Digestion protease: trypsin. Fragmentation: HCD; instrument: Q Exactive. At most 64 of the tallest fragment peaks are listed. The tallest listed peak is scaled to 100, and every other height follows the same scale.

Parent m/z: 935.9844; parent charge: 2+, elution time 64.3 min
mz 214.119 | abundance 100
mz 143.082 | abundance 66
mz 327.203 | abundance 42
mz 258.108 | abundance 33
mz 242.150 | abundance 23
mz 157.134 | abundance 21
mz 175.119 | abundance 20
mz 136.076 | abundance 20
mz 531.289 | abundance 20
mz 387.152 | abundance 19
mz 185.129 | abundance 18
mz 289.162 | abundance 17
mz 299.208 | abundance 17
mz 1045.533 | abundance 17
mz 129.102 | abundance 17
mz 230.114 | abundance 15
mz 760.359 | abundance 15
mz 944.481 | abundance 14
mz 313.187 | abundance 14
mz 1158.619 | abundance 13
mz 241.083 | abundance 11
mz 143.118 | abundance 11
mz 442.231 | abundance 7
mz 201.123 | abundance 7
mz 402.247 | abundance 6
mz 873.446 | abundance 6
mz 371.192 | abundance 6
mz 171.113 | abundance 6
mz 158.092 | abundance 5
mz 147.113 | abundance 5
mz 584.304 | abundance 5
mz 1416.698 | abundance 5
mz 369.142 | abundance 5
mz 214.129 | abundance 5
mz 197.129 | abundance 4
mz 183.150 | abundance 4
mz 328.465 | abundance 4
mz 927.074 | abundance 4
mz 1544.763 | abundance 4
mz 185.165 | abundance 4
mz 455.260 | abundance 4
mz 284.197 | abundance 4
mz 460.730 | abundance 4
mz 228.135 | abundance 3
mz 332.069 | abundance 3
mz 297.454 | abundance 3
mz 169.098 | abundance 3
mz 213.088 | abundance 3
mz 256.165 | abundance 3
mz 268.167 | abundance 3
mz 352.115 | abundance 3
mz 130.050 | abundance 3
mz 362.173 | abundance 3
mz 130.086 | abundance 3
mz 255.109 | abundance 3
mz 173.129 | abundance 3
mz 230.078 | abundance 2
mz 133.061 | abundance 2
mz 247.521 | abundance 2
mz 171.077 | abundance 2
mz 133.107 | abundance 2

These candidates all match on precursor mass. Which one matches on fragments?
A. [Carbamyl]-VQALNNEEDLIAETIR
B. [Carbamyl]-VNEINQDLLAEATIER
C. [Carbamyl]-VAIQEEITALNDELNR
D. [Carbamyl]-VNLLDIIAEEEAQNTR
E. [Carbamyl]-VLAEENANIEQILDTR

[Carbamyl]-VAIQEEITALNDELNR, option C. Matched b and y ions by option: 4 for A, 2 for B, 16 for C, 2 for D and 5 for E.

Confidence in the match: 0.90
Fragment assignments: {"143.082": "b1", "157.134": "int AI-CO", "158.092": "y1-NH3", "175.119": "y1", "185.129": "int AI", "214.119": "b2", "228.135": "int LN", "230.078": "int ND", "230.114": "int QE-CO", "242.150": "int IQ", "258.108": "int QE", "289.162": "y2", "299.208": "a3", "313.187": "int AIQ", "327.203": "b3", "369.142": "int QEE-H2O", "371.192": "int IQE", "387.152": "int QEE", "402.247": "y3", "442.231": "int AIQE", "455.260": "b4", "531.289": "y4", "584.304": "b5", "760.359": "y6", "873.446": "y7", "944.481": "y8", "1045.533": "y9", "1158.619": "y10", "1416.698": "y12", "1544.763": "y13"}